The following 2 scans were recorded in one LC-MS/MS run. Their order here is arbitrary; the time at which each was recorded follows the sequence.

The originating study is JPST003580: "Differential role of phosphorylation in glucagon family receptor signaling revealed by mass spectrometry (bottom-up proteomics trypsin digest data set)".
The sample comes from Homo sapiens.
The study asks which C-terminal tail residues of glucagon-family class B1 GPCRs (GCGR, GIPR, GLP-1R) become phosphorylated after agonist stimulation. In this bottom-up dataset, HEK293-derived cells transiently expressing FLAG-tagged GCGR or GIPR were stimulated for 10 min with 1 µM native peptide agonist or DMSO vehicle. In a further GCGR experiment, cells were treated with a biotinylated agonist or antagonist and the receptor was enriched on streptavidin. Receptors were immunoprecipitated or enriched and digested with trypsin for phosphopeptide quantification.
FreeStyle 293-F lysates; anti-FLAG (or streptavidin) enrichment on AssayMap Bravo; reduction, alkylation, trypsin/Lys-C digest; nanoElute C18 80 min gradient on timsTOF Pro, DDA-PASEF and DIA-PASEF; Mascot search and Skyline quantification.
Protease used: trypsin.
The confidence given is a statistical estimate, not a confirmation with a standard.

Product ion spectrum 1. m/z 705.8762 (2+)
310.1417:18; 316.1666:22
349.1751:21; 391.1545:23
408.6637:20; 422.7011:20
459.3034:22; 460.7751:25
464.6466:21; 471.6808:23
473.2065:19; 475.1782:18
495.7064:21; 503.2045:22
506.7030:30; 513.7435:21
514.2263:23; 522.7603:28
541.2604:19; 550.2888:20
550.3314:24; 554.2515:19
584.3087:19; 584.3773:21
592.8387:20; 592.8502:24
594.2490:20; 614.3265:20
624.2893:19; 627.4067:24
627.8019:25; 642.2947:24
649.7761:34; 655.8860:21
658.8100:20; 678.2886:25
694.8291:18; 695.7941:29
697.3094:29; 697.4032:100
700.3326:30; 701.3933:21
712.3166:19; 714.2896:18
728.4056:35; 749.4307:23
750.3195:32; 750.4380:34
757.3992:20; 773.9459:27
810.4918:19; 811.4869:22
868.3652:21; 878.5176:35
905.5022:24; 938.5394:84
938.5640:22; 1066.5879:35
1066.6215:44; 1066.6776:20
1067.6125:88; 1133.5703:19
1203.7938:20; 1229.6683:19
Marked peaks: {"y3 +QYY": 473.21, "b5": 550.33, "b6 +F": 697.40, "b7 +L": 810.49, "b8 +Q": 938.54, "b9 +Q": 1066.59, "b10 +Y": 1229.67, "y5-17": 697.31, "b8-18^2": 460.78}
Plausible peptides:
1) SLVLHFLQQYY [near certain, 98%]
Eluted at 68.0 min

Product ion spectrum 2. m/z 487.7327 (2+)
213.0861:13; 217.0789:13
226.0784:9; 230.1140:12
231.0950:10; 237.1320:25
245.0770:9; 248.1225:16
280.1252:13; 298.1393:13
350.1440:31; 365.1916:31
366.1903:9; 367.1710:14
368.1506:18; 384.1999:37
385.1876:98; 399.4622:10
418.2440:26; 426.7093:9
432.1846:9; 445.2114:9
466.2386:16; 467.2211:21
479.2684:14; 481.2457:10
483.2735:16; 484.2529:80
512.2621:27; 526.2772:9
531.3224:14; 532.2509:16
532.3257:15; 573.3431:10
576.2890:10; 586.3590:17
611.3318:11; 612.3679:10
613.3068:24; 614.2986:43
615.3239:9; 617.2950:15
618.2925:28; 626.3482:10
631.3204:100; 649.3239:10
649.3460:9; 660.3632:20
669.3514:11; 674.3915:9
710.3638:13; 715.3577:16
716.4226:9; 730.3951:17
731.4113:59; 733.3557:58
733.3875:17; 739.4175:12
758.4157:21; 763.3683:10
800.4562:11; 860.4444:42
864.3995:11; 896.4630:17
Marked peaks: {"y2 +QT": 248.12, "y3 +H": 385.19, "y4 +V": 484.25, "y5 +F": 631.32, "y6 +V": 730.40, "b2 +ED": 245.08, "y2-18": 230.11, "y2-17": 231.10, "y3-18": 367.17, "y3-17": 368.15, "y4-18": 466.24, "y4-17": 467.22, "y5-18": 613.31, "y5-17": 614.30, "a2": 217.08, "int VHQ": 365.19, "int VFVH": 483.27, "int FVHQ": 512.26}
Plausible peptides:
1) EDVFVHQT [near certain, 99%]
Eluted at 28.2 min